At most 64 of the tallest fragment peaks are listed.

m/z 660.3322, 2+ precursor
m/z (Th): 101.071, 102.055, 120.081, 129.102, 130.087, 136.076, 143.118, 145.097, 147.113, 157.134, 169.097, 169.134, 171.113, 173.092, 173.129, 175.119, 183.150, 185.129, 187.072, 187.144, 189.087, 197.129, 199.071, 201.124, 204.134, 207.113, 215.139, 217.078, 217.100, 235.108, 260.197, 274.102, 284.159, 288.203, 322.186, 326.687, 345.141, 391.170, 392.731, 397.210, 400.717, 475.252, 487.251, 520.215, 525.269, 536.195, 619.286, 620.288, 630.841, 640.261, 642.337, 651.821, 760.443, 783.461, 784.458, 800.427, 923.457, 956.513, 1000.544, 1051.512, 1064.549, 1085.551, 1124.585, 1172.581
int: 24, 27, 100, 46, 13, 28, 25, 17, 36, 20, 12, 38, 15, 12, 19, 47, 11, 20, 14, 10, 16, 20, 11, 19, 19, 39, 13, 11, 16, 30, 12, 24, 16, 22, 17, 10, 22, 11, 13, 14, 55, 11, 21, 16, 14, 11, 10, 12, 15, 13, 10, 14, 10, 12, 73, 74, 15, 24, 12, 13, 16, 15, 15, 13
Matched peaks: [(120.081, "imm(F)"), (784.458, "y7"), (129.102, "y1-H2O"), (207.113, "a2"), (147.113, "y1"), (235.108, "b2"), (102.055, "imm(E)"), (956.513, "y9"), (274.102, "internal SEG"), (217.100, "b2-H2O"), (1085.551, "y10"), (525.269, "internal PELNA"), (651.821, "parent-NH3²⁺"), (1172.581, "y11"), (392.731, "y7²⁺"), (130.087, "y1-NH3"), (260.197, "y2"), (536.195, "b5")]
Suggested sequence: FSEGDPELNAIK, 0.99
Modified residues: none | Chemical formula: C58H90N14O21 | Calculated monoisotopic mass: 1318.6405 Da | Mass error: +7.1 ppm | Explained intensity: 38% | Backbone bonds with an ion: 6 of 11 | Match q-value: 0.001 | Observed mass: 1318.650 Da | Order not shown by the fragments: G4-D5, P6-A10

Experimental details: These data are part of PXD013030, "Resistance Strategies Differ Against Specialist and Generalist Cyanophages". Conditions of this sample: organism: Synechococcus; treatment: cyanophage infection. Protein cleavage by trypsin. Run on Q Exactive, fragmented with HCD.